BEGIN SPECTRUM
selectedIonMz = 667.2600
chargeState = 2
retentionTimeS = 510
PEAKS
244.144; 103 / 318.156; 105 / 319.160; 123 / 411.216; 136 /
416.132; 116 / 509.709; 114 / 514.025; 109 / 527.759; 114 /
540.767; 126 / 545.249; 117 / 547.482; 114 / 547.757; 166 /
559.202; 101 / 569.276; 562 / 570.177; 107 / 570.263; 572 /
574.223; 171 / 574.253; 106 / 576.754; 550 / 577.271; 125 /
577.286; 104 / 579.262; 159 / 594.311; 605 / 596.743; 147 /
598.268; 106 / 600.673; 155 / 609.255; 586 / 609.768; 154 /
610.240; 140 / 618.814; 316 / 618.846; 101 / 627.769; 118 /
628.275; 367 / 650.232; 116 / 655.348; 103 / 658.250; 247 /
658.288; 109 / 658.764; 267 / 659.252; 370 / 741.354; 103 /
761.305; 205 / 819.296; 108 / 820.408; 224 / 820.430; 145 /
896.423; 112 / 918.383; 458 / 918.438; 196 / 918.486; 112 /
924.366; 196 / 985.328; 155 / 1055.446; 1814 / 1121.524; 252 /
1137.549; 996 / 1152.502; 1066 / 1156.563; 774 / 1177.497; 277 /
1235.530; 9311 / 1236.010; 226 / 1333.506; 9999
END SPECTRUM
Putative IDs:
#1 T[Phospho]PHPS[Phospho]PAHSSR (0.45)
#2 T[Phospho]PHPSPAHSS[Phospho]R (0.30)
#3 T[Phospho]PHPSPAHS[Phospho]SR (0.15)
Species: Homo sapiens
Assigned peaks, taking the likeliest candidate:
918.383  y8
1055.446  y9
1152.502  y10
576.754  y10(2+)
416.132  b3
985.328  b8
244.144  y2-H2O
319.160  y6-NH3(2+)
820.408  y8-H3PO4
527.759  y10-H3PO4(2+)
318.156  b3-H3PO4
658.250  p-H2O(2+)
1333.506  p

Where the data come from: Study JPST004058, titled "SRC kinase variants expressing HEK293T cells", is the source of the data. The sample was sourced from Homo sapiens. Conditions of this sample: strain: HEK293T; material: cell lysate; extract: TiO2 phosphopeptide enrichment; genotype: GFP only (control). Proteins were cut into peptides with trypsin.